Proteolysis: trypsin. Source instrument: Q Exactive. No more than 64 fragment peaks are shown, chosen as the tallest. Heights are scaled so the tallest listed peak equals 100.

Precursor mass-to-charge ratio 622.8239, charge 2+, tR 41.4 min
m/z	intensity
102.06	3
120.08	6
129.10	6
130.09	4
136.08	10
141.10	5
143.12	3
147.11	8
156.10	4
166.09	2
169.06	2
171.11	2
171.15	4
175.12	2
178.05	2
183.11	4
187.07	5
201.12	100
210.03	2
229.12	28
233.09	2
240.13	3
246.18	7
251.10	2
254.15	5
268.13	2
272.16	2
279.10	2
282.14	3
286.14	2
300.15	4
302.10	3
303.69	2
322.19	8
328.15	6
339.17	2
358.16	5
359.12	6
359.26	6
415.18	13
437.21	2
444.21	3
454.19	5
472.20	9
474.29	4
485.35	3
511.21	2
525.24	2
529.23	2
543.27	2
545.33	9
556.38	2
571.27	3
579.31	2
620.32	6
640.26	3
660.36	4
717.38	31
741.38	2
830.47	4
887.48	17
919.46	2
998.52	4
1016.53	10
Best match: DIEGIGDADLVK (secure, 99%)
Elemental formula: C53H89N13O21
Bond coverage: 10 of 11
Measured neutral mass: 1243.633 Da
Fragment ions: 147.11 (y1), 246.18 (y2), 359.26 (y3), 474.29 (y4), 545.33 (y5), 660.36 (y6), 717.38 (y7), 830.47 (y8), 887.48 (y9), 1016.53 (y10), 229.12 (b2), 358.16 (b3), 415.18 (b4), 129.10 (y1-H2O), 130.09 (y1-NH3), 998.52 (y10-H2O), 201.12 (a2), 143.12 (internal GI-CO), 169.06 (internal EG-H2O), 171.11 (internal GI), 187.07 (internal EG), 282.14 (internal IEG-H2O), 286.14 (internal IGD), 300.15 (internal IEG), 302.10 (internal DAD), 359.12 (internal GDAD), 102.06 (immonium E)